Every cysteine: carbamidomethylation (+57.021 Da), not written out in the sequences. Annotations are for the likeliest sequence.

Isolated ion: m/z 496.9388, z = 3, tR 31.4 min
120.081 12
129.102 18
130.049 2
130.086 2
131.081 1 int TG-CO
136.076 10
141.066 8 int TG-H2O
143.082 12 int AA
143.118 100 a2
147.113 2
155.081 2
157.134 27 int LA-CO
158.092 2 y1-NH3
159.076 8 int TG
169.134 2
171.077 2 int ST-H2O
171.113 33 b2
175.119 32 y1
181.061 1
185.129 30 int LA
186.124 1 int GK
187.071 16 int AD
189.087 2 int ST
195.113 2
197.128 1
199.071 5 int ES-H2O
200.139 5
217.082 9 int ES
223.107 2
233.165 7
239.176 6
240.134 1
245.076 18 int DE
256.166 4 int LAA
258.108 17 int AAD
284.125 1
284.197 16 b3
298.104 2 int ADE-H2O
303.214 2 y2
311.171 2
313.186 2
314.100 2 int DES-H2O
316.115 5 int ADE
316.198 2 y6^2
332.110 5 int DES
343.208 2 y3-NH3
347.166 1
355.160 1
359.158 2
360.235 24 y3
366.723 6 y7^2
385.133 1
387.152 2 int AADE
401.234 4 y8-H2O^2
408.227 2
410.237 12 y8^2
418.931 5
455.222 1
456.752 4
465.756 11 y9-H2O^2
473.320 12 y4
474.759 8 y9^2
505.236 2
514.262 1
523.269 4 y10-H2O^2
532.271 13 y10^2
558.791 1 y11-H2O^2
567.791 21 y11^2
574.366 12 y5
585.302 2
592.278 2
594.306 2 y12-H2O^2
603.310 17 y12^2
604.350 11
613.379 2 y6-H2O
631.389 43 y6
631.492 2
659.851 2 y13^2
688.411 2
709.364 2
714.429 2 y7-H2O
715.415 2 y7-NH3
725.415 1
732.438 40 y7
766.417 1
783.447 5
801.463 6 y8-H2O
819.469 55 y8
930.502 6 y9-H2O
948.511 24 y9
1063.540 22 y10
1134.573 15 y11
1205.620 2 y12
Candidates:
#1 GILAADESTGTIGKR | very high
PTMs: none
Elemental formula: C62H109N19O23
Mass error: +0.1 ppm
Explained intensity: 85%
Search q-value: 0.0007
Stretches of unproven order: G1-I2

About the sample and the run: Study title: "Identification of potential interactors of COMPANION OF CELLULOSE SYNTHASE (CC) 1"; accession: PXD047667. Sampled organism(s): Arabidopsis thaliana. Experimental condition: material: seedlings; time: 10 days growth; medium: liquid half-strength Murashige and Skoog with 1% sucrose; extract: microsomal fraction, anti-GFP immunoprecipitation. Proteins were cut into peptides with trypsin. Recorded with HCD fragmentation (instrument: Q Exactive HF).